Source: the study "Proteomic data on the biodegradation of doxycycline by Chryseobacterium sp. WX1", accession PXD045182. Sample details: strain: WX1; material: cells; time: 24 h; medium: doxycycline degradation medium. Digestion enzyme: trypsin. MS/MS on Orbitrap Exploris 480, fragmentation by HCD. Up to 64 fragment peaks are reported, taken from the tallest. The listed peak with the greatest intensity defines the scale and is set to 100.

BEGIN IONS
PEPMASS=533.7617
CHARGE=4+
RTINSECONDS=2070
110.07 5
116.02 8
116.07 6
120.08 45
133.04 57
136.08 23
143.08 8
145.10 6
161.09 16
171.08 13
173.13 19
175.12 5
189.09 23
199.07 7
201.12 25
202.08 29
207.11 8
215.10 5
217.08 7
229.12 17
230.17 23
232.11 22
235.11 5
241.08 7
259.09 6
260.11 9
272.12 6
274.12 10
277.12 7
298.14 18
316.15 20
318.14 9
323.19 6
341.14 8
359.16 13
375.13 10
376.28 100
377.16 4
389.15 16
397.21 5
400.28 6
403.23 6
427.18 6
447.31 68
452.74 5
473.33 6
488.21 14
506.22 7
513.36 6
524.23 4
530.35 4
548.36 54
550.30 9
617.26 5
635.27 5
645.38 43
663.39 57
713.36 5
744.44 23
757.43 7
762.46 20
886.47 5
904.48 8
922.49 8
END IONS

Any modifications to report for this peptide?
Yes, the following: carbamidomethylation on C12 and a TMT 6/10/11-plex tag on K17.

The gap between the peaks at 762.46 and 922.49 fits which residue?
A gap of 160.03 fits cysteine (C) with carbamidomethylation, residue mass 160.03.

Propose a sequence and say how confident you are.
- TSTSFEESLDLC[Carbamidomethyl]VDTAK[TMT6plex] (confidence 0.99)

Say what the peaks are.
| m/z | ion |
|---|---|
| 120.08 | immonium F |
| 133.04 | immonium C(cam) |
| 161.09 | a2 |
| 171.08 | b2-H2O |
| 173.13 | internal SL-CO |
| 189.09 | b2 |
| 199.07 | internal ES-H2O |
| 201.12 | internal SL |
| 207.11 | internal SF-CO |
| 215.10 | internal VD |
| 217.08 | internal ES |
| 229.12 | internal LD |
| 230.17 | tag ion |
| 232.11 | internal C[Carbamidomethyl]V-CO |
| 235.11 | internal SF |
| 241.08 | internal EE-H2O |
| 259.09 | internal EE |
| 260.11 | internal C[Carbamidomethyl]V |
| 272.12 | b3-H2O |
| 274.12 | internal LC[Carbamidomethyl] |
| 277.12 | internal FE |
| 298.14 | internal SLD-H2O |
| 316.15 | internal SLD |
| 323.19 | y4-H2O^2 |
| 359.16 | b4-H2O |
| 375.13 | internal C[Carbamidomethyl]VD |
| 376.28 | y1 |
| 377.16 | b4 |
| 389.15 | internal DLC[Carbamidomethyl] |
| 447.31 | y2 |
| 452.74 | y6-H2O^2 |
| 488.21 | internal DLC[Carbamidomethyl]V |
| 506.22 | b5-H2O |
| 524.23 | b5 |
| 530.35 | y3-H2O |
| 548.36 | y3 |
| 635.27 | b6-H2O |
| 645.38 | y4-H2O |
| 663.39 | y4 |
| 744.44 | y5-H2O |
| 762.46 | y5 |
| 904.48 | y6-H2O |
| 922.49 | y6 |

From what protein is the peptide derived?
Ribosome-associated translation inhibitor RaiA (EG352_12395, A0A1Z3W4Y5, Chryseobacterium indologenes), residues 70 to 86.

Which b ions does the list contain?
b2, b4 and b5.

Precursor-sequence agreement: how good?
With a calculated m/z of 533.7621, the error comes to -0.8 ppm.

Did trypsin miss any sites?
It has none.